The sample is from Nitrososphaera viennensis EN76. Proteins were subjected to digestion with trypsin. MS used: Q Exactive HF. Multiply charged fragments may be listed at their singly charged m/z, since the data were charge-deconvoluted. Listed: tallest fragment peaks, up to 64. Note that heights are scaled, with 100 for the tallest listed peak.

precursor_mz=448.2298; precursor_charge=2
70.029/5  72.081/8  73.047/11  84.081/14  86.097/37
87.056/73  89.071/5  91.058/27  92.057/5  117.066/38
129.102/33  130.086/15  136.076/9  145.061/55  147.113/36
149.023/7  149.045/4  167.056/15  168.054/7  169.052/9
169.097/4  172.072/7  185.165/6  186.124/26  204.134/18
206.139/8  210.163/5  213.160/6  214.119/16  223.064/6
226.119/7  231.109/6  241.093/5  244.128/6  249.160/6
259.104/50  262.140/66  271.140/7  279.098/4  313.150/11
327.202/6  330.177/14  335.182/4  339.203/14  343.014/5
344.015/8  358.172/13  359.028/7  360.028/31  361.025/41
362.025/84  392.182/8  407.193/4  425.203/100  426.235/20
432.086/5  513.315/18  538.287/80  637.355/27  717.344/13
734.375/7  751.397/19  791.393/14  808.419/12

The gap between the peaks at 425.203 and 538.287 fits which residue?
The spacing of 113.084 matches leucine or isoleucine (L/I), whose residue mass is 113.084.

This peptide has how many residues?
It contains 8 residues.

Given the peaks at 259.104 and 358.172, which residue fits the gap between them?
Delta = 99.068; match: valine (V) (residue mass 99.068).

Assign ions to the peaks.
147.113 [y1], 262.140 [y2], 425.203 [y3], 538.287 [y4], 637.355 [y5], 751.397 [y6], 808.419 [y7], 145.061 [b2], 259.104 [b3], 358.172 [b4], 129.102 [y1-H2O], 130.086 [y1-NH3], 244.128 [y2-H2O], 407.193 [y3-H2O], 734.375 [y6-NH3], 791.393 [y7-NH3], 241.093 [b3-H2O], 117.066 [a2], 231.109 [a3], 330.177 [a4], 172.072 [int. GN], 185.165 [int. VI-CO], 186.124 [int. NV-CO], 213.160 [int. VI], 214.119 [int. NV], 271.140 [int. GNV], 279.098 [int. YD], 327.202 [int. NVI], 392.182 [int. IYD], 72.081 [V immonium], 84.081 [K-NH3 immonium], 86.097 [L/I immonium], 87.056 [N immonium], 136.076 [Y immonium]

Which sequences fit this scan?
SGNVIYDK
P(correct): 99%
Other possibilities: n/a

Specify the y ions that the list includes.
y1, y2, y3, y4, y5, y6 and y7.

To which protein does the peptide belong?
Uncharacterized protein (NVIE_027290, A0A060HPE4), residues 385 to 392.